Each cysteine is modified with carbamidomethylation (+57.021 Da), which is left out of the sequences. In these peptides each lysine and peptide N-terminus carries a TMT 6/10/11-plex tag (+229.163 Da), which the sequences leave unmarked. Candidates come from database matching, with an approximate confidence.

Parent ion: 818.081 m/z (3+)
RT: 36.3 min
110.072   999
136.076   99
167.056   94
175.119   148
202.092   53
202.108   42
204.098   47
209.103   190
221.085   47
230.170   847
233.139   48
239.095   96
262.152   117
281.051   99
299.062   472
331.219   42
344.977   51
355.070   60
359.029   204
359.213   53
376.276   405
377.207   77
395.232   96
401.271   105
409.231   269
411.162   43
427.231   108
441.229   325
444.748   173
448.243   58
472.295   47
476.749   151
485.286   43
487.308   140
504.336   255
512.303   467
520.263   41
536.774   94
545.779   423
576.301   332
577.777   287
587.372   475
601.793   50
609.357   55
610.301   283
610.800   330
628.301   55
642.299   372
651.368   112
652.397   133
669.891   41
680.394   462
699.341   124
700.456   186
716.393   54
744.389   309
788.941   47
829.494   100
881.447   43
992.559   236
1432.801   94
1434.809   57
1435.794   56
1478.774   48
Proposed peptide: M[+15.9949]AQPAHASDEIYEIM[+15.9949]QK
Posterior probability: 0.99
Matched intensity: 60%; Bonds covered: 12 of 16; Protein match: Platelet-derived growth factor receptor beta (Pdgfrb, P05622); Location: 922-938; Organism: Mus musculus; Precursor neutral mass: 2451.221 Da; Residues the ladder does not order: P4-A5, I11-I14
Annotation: imm. H = 110.072; imm. Y = 136.076; tag ion = 230.170; y1 = 376.276; b1 = 377.207; internal HASD = 411.162; b6^2 = 441.229; b2 = 448.243; b7^2 = 476.749; y2-17 = 487.308; y2 = 504.336; b3-64 = 512.303; b8^2 = 520.263; b3 = 576.301; b9^2 = 577.777; y3-64 = 587.372; b4-64 = 609.357; b10^2 = 642.299; y3 = 651.368; b5-64 = 680.394; y4-64 = 700.456; a5 = 716.393; b5 = 744.389; y5-64 = 829.494; b6 = 881.447; y6-64 = 992.559

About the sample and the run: The biological material was derived from Mus musculus. Sample conditions: strain: C57BL/6 background; material: tibialis anterior muscle; health: mixed: healthy and Duchenne muscular dystrophy models; time: 16 weeks of age; multiplexed genotypes: wild type, mdx, mdx52 (3 mice each); fraction: IEF fraction 65. The proteins underwent trypsin digestion. Fragmentation: HCD; instrument: Q Exactive.